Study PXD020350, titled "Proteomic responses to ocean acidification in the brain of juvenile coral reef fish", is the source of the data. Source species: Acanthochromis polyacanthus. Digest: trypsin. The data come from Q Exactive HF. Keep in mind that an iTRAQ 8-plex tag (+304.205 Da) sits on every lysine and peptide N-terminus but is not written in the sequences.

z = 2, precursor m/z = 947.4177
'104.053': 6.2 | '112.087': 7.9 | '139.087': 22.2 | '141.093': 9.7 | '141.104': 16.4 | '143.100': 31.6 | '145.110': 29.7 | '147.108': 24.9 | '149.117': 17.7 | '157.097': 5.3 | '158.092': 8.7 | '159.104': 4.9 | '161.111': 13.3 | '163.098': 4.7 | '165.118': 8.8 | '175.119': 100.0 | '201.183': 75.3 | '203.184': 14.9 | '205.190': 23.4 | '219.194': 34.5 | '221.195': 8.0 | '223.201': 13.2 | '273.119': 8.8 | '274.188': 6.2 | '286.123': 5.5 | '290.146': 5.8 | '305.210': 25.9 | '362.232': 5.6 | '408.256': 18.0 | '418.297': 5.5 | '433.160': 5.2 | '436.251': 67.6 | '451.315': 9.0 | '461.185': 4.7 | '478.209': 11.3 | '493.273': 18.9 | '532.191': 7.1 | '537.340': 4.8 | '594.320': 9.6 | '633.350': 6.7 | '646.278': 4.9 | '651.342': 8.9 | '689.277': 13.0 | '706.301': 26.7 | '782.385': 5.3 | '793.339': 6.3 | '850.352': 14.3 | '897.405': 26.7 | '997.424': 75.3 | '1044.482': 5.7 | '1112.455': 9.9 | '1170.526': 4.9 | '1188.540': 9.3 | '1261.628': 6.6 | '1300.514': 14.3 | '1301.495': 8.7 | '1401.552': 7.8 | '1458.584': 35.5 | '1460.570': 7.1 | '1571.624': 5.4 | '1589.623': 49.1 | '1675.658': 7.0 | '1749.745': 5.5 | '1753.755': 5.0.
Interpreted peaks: {"y1": 175.12, "y2": 290.15, "y4": 478.21, "y6": 706.30, "y7": 793.34, "y8": 850.35, "y9": 997.42, "y10": 1112.46, "y12": 1300.51, "y13": 1401.55, "y14": 1458.58, "b1": 436.25, "b2": 493.27, "b3": 594.32, "b4": 651.34, "b5": 782.39, "b6": 897.41, "b7": 1044.48, "b9": 1188.54, "y1-NH3": 158.09, "y2-NH3": 273.12, "y4-NH3": 461.19, "y6-NH3": 689.28, "b9-H2O": 1170.53, "a1": 408.26, "internal PMG": 286.12, "internal PMGMD": 532.19, "M immonium": 104.05, "R-NH3 immonium": 112.09, "intact tag": 305.21}
Proposed peptide: MGTGMDFGSPMGMDR
Chance of being right: 99%
Other candidates: -
Modifications: only the fixed ones
Theoretical neutral mass: 1892.8196 Da
Bonds covered: 12 of 14
Protein: Heterogeneous nuclear ribonucleoprotein M (A0A3Q1FUW1)
Measured neutral mass: 1892.821 Da
Order not shown by the fragments: P10-M11, G12-M13